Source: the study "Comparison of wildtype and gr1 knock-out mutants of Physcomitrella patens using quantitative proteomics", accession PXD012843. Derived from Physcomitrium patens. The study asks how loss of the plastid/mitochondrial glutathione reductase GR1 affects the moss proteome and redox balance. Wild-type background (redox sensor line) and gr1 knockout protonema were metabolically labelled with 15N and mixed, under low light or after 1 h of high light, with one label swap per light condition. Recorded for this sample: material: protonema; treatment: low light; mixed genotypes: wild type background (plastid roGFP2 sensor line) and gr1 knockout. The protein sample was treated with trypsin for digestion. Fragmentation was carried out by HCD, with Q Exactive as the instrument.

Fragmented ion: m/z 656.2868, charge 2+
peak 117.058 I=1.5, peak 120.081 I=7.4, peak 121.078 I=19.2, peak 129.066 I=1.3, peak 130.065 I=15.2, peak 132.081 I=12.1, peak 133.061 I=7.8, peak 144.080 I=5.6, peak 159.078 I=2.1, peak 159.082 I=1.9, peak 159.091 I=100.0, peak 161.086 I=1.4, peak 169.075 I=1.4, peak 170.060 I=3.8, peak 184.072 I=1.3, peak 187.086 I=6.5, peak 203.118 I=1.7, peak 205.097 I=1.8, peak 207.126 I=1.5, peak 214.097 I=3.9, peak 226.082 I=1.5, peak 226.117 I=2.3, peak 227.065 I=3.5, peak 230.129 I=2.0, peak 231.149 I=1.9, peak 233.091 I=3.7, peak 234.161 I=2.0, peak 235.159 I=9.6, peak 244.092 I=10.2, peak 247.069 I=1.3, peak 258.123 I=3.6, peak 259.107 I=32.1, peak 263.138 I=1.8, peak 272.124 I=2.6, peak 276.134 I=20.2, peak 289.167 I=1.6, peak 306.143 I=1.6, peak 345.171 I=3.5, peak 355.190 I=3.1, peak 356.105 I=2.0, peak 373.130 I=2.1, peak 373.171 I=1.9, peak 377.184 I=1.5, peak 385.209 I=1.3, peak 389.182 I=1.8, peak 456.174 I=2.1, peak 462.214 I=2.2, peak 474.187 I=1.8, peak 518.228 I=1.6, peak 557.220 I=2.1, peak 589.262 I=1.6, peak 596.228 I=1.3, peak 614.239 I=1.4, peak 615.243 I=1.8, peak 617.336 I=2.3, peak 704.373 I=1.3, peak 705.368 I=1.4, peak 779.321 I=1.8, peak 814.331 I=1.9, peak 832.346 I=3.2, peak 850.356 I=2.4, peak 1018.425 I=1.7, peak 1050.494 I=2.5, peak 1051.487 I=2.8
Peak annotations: y2 276.134, y3 462.214, b2 244.092, b3 373.130, b4 474.187, b7 779.321, b8 850.356, y2-H2O 258.123, b2-H2O 226.082, b2-NH3 227.065, b3-NH3 356.105, b4-H2O 456.174, b5-H2O 557.220, b6-H2O 614.239, b8-H2O 832.346, b9-H2O 1018.425, int. TG 159.078, int. GF 205.097, int. TGF 306.143, int. TGFA 377.184, imm. F 120.081, imm. W 159.091
First choice: DQETTGFAWWA
Estimated probability: 0.99
Theoretical neutral mass: 1310.5568 Da
Backbone bonds with an ion: 6 of 10
Protein's organism: Physcomitrium patens